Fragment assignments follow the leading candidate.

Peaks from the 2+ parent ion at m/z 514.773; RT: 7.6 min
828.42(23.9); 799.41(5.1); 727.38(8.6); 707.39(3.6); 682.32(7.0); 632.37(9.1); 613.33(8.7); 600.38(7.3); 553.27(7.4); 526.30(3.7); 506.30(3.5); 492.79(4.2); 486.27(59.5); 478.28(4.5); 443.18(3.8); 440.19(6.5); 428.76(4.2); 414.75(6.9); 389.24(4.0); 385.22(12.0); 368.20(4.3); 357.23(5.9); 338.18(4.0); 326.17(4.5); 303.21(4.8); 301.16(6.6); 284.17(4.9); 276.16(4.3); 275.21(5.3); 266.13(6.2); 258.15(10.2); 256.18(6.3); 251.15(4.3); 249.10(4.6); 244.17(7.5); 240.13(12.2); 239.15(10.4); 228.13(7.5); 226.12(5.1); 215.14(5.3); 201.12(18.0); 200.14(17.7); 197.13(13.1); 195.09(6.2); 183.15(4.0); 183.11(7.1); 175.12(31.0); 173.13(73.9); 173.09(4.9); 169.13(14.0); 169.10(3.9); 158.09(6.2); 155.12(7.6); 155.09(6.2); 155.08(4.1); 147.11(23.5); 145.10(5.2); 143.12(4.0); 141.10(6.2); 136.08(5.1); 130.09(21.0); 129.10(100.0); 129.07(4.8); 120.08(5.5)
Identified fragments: 147.11 = y1; 276.16 = y2; 389.24 = y3; 526.30 = y4; 613.33 = y5; 727.38 = y6; 828.42 = y7; 201.12 = b2; 129.10 = y1-H2O; 130.09 = y1-NH3; 258.15 = y2-H2O; 183.11 = b2-H2O; 368.20 = b7-H2O 2+; 173.13 = a2; 338.18 = int SHL; 440.19 = int TNSH
Candidate: SLTNSHLEK (confidence 0.99)
Modifications: none
Monoisotopic mass: 1027.5298 Da
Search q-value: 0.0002
Protein match: Sodium-coupled neutral amino acid symporter 1 (SLC38A1, Q9H2H9)
Measured neutral mass: 1027.531 Da

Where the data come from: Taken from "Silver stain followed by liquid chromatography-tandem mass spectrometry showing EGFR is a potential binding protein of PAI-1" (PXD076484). The biological source of the sample is Homo sapiens. Proteins were proteolysed with trypsin. Data were collected with HCD fragmentation on Q Exactive Plus.